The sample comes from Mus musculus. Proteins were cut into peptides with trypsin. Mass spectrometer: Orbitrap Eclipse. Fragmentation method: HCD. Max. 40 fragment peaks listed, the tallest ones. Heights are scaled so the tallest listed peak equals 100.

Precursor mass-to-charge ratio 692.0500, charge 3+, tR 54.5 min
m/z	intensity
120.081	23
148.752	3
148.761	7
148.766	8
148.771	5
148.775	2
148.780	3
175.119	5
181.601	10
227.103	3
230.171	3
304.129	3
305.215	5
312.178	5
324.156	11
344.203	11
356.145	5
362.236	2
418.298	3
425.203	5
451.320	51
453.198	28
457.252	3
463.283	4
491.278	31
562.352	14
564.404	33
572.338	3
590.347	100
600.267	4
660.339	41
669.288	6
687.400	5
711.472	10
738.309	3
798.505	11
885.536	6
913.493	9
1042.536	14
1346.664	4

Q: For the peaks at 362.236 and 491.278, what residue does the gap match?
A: Observed difference: 129.042. Matching residue: glutamate (E). Residue mass: 129.043.

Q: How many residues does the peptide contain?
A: Peptide length = 13 residues.

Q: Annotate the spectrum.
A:
| m/z | ion |
|---|---|
| 451.320 | y1 |
| 564.404 | y2 |
| 711.472 | y3 |
| 798.505 | y4 |
| 885.536 | y5 |
| 362.236 | b1 |
| 491.278 | b2 |
| 590.347 | b3 |
| 687.400 | b4 |
| 913.493 | b6 |
| 1042.536 | b7 |
| 572.338 | b3-H2O |
| 463.283 | a2 |
| 562.352 | a3 |
| 227.103 | int PE |
| 324.156 | int PPE |
| 356.145 | int PEE |
| 453.198 | int PPEE |
| 600.267 | int PPEEF |
| 120.081 | imm. F |
| 305.215 | intact tag |

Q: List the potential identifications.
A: [TMTpro]-GEVPPEEFSSFIK[TMTpro]
Estimated probability: 99%

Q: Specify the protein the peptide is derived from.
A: Peptidyl-prolyl cis-trans isomerase FKBP10 (Fkbp10, Q61576), residues 514 to 526.

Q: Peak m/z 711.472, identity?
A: You are looking at y3 at m/z 711.472, which corresponds to the last 3 residues (FIK), charge 1+.